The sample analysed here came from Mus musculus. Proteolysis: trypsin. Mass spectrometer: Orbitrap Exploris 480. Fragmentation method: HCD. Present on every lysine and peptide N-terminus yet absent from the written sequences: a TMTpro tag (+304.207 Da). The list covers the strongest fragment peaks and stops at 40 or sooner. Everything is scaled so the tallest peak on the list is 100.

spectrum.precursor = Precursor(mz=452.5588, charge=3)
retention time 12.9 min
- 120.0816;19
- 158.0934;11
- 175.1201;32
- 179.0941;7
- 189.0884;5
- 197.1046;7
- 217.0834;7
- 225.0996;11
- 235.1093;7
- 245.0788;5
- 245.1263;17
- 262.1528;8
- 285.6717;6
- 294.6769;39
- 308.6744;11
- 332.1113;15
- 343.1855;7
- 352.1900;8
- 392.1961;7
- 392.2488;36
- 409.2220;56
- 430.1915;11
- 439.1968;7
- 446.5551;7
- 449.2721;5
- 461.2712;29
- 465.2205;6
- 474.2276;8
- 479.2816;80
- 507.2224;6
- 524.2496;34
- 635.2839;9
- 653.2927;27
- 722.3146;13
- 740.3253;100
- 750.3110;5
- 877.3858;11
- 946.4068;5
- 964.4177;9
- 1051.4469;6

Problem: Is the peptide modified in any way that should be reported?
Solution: No, none.

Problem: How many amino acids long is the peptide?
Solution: 9 residues long.

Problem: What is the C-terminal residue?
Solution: Arginine, i.e. R.

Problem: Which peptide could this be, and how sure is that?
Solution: SSHSEDFSR [0.99]

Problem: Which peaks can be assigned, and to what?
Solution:
  175.1201 y1
  262.1528 y2
  409.2220 y3
  524.2496 y4
  653.2927 y5
  740.3253 y6
  877.3858 y7
  439.1968 y7++
  964.4177 y8
  392.2488 b1
  479.2816 b2
  308.6744 b3++
  352.1900 b4++
  474.2276 b6++
  158.0934 y1-NH3
  245.1263 y2-NH3
  392.1961 y3-NH3
  507.2224 y4-NH3
  635.2839 y5-H2O
  722.3146 y6-H2O
  430.1915 y7-H2O++
  946.4068 y8-H2O
  461.2712 b2-H2O
  343.1855 b4-H2O++
  465.2205 b6-H2O++
  446.5551 p-H2O+++
  189.0884 int(SE-CO)
  197.1046 int(SH-CO)
  217.0834 int(SE)
  225.0996 int(SH)
  235.1093 int(FS)
  245.0788 int(ED)
  332.1113 int(SED)
  120.0816 immonium F

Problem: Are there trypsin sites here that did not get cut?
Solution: The peptide contains none.

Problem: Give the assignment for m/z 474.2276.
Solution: The peak at m/z 474.2276 is the ion b6++, which here means the first 6 residues (SSHSED), charge 2+.